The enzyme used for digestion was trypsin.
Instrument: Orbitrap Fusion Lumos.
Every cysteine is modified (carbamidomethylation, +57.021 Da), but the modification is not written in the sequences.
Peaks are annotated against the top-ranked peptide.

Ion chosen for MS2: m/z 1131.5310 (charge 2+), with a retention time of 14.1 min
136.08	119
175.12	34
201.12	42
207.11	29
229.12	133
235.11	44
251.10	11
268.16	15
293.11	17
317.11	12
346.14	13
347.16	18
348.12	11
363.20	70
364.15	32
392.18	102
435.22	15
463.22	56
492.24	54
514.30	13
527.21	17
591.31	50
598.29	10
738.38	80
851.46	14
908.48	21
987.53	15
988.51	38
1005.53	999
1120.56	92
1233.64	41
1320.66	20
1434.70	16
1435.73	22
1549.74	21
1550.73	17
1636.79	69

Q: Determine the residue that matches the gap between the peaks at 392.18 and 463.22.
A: The two peaks differ by 71.04; this matches alanine (A), residue mass 71.04.

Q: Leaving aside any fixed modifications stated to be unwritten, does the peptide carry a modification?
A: No, there is none to report.

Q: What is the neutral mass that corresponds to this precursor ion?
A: 2261.047 Da. Working: subtract the proton mass 1.00728 from the m/z, then multiply by 2.

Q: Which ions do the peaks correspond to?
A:
  1005.53 y9
  229.12 b2
  136.08 immonium Y
  392.18 b3
  1120.56 y10
  738.38 y6
  363.20 y3
  1636.79 y15
  463.22 b4
  492.24 y4
  591.31 y5
  235.11 internal YA
  201.12 a2
  1233.64 y11
  988.51 y9-NH3
  175.12 y1
  364.15 internal EYA
  207.11 internal YA-CO
  1549.74 y14
  908.48 y8
  527.21 internal EYAY
  293.11 internal EY
  435.22 a4
  268.16 internal PGL
  987.53 y9-H2O
  851.46 y7
  346.14 internal EYA-H2O
  514.30 internal PGLFV
  317.11 internal SDN
  251.10 internal YS

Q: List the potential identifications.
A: VEYAYSDNSLDPGLFVESTR - 99%

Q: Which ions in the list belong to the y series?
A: y1, y3, y4, y5, y6, y7, y8, y9, y10, y11, y14 and y15.

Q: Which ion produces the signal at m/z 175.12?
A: The peak at m/z 175.12 is the ion y1, which here means the last residue (R), charge 1+.

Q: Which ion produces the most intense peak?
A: m/z 1005.53 is assigned as y9, that is, the last 9 residues (PGLFVESTR), charge 1+.